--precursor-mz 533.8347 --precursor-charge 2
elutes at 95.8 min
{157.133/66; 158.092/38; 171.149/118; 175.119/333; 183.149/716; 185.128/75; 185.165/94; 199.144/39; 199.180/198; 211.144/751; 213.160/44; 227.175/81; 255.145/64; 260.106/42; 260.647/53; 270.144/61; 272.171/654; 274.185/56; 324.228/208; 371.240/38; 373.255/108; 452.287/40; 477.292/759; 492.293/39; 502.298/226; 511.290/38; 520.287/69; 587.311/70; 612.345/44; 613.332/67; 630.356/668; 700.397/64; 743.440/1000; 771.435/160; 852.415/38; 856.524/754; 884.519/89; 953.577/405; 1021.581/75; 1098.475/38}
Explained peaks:
mz,ion
158.092,y1-NH3
171.149,internal VV-CO
175.119,y1
183.149,a2
199.144,internal VV
199.180,internal LI-CO
211.144,b2
227.175,internal LI
274.185,y2
324.228,b3
373.255,y3
452.287,internal PLIQ
477.292,y8 2+
502.298,y4
612.345,y5-H2O
613.332,y5-NH3
630.356,y5
743.440,y6
856.524,y7
953.577,y8
Possible identities: {"IPLIQEVVR": 0.99}
Mods: none | Elemental formula: C49H87N13O13 | Monoisotopic mass: 1065.6546 Da | Intensity explained: 78% | Bond coverage: 8 of 8 | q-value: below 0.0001 | Species: Ruegeria pomeroyi | Measured neutral mass: 1065.655 Da | Stretches of unproven order: none

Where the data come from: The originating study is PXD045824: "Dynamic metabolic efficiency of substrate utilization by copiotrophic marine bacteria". The study covers Alteromonas macleodii and Ruegeria pomeroyi DSS-3. Sample details: strain: DSS-3; material: cells; medium: acetate. The peptides come from proteins digested with trypsin. The peptides were measured on Orbitrap Fusion.